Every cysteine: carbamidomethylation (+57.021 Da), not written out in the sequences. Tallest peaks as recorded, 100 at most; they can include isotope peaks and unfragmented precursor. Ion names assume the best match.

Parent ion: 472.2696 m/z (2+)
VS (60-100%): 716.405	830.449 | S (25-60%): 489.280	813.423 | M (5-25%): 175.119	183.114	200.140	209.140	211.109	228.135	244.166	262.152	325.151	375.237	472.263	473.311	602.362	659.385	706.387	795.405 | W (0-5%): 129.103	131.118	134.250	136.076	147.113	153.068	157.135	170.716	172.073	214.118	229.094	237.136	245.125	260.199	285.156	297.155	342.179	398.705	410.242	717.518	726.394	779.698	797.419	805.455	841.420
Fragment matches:
y1 175.12
y2 262.15
y3 375.24
y4 489.28
y5 602.36
y6 659.39
y7 716.41
y8 830.45
b2 228.14
b3 285.16
b4 342.18
y2-NH3 245.13
y8-NH3 813.42
b2-NH3 211.11
b4-NH3 325.15
a2 200.14
internal NG 172.07
internal NGG 229.09
Best candidate: INGGLNLSR
Probability: 99%
Modified residues: none; Chemical formula: C39H70N14O13; Calculated mass: 942.5247 Da; Error: -0.0 ppm; Bonds covered: 8 of 8; Observed mass: 942.525 Da; Order not fixed by the main ion series: none

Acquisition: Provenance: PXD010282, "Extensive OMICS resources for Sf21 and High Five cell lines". The study covers Spodoptera frugiperda and Trichoplusia ni. Conditions of this sample: strain: High Five; material: cells; extract: tryptic peptides, high pH reversed-phase prefractionated; method: MaxQuant Andromeda peak list, HCD FTMS. Proteolysis was carried out with trypsin. Note that fragments of known charge are reported as if singly charged.